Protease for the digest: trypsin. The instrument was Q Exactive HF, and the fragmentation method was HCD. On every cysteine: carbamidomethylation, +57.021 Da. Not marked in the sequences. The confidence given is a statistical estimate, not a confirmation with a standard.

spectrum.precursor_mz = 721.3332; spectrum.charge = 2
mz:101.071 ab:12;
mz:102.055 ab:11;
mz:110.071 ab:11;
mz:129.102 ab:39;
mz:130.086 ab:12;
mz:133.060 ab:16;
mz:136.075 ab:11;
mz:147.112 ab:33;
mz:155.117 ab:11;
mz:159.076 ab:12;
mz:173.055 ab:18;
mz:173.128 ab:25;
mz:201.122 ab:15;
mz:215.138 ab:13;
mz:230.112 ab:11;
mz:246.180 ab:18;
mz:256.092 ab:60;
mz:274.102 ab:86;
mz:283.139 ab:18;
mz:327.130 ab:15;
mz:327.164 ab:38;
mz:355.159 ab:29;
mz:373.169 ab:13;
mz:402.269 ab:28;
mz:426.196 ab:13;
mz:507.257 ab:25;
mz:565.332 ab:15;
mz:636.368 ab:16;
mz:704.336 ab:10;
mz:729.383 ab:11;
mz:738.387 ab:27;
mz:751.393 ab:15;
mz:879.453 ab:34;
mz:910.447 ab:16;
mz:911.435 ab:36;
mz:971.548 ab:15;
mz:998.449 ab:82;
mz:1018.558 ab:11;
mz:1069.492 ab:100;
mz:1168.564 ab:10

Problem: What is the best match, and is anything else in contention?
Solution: GDTVASCDAYGVVK [very high]

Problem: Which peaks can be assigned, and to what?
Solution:
129.10 y1-H2O
130.09 y1-NH3
136.08 immonium Y
147.11 y1
159.08 int(AS)
173.06 b2
173.13 int(TV-CO)
201.12 int(TV)
246.18 y2
256.09 b3-H2O
274.10 b3
355.16 b4-H2O
373.17 b4
402.27 y4
426.20 b5-H2O
565.33 y5
636.37 y6
751.39 y7
998.45 y9
1069.49 y10
1168.56 y11

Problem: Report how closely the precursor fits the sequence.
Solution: The theoretical m/z is 721.3350, which gives an error of -2.5 ppm.

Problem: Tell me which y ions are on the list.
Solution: y1, y2, y4, y5, y6, y7, y9, y10 and y11.

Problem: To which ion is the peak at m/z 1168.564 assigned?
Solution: m/z 1168.564 is due to y11, that is, the last 11 residues (VASCDAYGVVK), charge 1+.

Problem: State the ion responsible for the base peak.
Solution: m/z 1069.492 is assigned as y10, that is, the last 10 residues (ASCDAYGVVK), charge 1+.